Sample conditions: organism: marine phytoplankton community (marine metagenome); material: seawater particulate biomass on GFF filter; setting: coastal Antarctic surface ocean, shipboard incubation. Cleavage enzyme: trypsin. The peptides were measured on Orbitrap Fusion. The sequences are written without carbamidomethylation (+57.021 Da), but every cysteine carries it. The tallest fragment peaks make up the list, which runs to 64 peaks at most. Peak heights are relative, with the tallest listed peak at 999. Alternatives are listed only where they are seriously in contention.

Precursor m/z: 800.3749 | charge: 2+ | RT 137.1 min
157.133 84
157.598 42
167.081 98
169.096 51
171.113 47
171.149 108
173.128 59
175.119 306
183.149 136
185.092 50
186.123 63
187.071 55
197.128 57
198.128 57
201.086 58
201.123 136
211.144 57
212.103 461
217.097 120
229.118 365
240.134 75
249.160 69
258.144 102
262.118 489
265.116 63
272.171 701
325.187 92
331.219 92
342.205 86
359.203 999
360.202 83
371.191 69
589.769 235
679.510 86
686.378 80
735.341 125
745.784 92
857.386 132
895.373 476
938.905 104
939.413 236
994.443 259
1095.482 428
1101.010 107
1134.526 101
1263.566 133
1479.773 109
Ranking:
#1 LDLYTVCGGFDPSR | 99%
PTMs: only the fixed ones
Chemical formula: C70H106N18O23S
Calculated monoisotopic mass: 1598.7399 Da
Bond coverage: 8 of 13
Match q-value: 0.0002
Order not shown by the fragments: L1-D2, G8-D11, P12-S13
Interpreted peaks: y3 (359.203), internal-GGF (262.118), y8 (895.373), y10 (1095.482), b2 (229.118), y1 (175.119), y9 (994.443), a2 (201.123), y7 (735.341), b3 (342.205)